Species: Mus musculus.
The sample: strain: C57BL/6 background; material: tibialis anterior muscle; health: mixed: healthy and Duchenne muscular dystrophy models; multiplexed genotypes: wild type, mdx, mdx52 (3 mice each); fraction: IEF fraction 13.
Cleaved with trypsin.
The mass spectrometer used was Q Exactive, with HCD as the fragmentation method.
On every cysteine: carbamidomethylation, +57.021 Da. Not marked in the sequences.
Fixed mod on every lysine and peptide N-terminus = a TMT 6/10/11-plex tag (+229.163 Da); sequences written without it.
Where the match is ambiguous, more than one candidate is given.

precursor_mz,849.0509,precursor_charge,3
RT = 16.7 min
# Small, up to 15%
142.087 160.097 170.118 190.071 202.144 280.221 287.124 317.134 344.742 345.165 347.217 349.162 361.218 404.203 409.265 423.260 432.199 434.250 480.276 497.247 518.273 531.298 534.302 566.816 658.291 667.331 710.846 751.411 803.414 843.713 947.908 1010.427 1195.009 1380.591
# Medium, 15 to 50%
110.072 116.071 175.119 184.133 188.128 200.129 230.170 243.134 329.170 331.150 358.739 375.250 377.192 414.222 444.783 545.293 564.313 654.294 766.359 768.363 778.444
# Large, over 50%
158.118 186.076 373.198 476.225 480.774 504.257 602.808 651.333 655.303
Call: KEEDEDESDEDDHH[Oxidation]VSR (prob. 0.55); alternatively KEEDEDESDEDDH[Oxidation]HVSR (prob. 0.20); alternatively something else (prob. 0.25)
These differ only in where the modification sits.
Matched peaks, taking the likeliest candidate:
175.119,y1
361.218,y3
651.333,y5
766.359,y6
1010.427,y8
358.739,b2²⁺
423.260,b3²⁺
480.774,b4²⁺
545.293,b5²⁺
602.808,b6²⁺
667.331,b7²⁺
710.846,b8²⁺
768.363,b9²⁺
947.908,b12²⁺
497.247,y4-NH3
110.072,imm H
230.170,tag ion